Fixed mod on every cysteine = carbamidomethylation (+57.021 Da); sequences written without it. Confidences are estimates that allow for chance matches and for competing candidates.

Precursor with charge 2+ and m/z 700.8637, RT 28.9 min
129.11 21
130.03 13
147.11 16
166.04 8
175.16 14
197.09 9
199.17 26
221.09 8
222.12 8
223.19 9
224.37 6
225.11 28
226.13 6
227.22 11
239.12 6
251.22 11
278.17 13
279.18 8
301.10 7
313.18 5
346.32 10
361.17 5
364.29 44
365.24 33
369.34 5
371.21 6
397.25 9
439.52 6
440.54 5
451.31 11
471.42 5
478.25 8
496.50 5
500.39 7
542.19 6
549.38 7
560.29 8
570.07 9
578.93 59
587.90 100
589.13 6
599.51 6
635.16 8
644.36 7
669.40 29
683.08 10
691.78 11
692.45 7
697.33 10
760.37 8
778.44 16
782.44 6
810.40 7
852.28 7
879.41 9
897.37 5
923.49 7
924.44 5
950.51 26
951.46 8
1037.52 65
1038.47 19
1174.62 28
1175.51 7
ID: IIHSGDTQALSMK, 99%
Modifications: none
Cleavages seen: 10 of 12
Protein: Uncharacterized protein (MSMEI_0076, I7FCE3)
Protein positions: 142-154
Order not fixed by the main ion series: G5-D6, T7-Q8
Explained peaks: y(1) (147.11), y(2) (278.17), y(3) (365.24), y(4) (478.25), y(5) (549.38), y(7) (778.44), y(9) (950.51), y(10) (1037.52), y(11) (1174.62), y(11)++ (587.90), y(12)++ (644.36), b(2) (227.22), b(3) (364.29), b(4) (451.31), b(9) (923.49), y(1)-H2O (129.11), y(7)-H2O (760.37), y(11)-H2O++ (578.93), b(3)-H2O (346.32), a(2) (199.17), parent-H2O++ (691.78), y(9) isotope (951.46), y(10) isotope (1038.47), y(11) isotope (1175.51)

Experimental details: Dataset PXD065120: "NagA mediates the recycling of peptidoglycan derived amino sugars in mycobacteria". Species of origin: Mycolicibacterium smegmatis. Conditions of this sample: material: whole cells; medium: Middlebrook 7H9; time: mid-exponential phase (OD600 0.8); genotype: wild type. Proteins were cut into peptides with trypsin. Recorded on Orbitrap Fusion. The fragment scans are low resolution (about ±0.5 m/z).